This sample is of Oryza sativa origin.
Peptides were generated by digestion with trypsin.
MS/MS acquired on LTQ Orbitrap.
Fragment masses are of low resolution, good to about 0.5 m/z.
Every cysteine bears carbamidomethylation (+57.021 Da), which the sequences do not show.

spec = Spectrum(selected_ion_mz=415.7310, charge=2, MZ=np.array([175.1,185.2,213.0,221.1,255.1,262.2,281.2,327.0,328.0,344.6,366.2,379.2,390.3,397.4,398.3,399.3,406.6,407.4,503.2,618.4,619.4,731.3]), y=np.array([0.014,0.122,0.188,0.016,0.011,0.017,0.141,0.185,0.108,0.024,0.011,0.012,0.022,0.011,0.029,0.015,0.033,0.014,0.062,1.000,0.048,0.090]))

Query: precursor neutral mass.
It comes to 829.447 Da, via (m/z − 1.00728) × 2.

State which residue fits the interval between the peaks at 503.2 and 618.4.
Delta = 115.2; match: aspartate (D) (residue mass 115.0).

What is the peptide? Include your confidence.
VLDLQDK
Estimated probability: 0.99
Runners-up: none

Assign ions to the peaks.
185.2 [a2] | 213.0 [b2] | 390.3 [y3] | 406.6 [precursor-H2O^2] | 503.2 [y4] | 618.4 [y5] | 619.4 [y5 isotope] | 731.3 [y6]

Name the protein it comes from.
Growth regulator (Os02g0710900, Q0DY76), residues 823 to 829 (other genes whose proteins hold it: 1).

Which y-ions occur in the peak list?
y3, y4, y5 and y6.

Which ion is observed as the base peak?
Ion: y5. m/z: 618.4. Corresponds to the last 5 residues (DLQDK), charge 1+.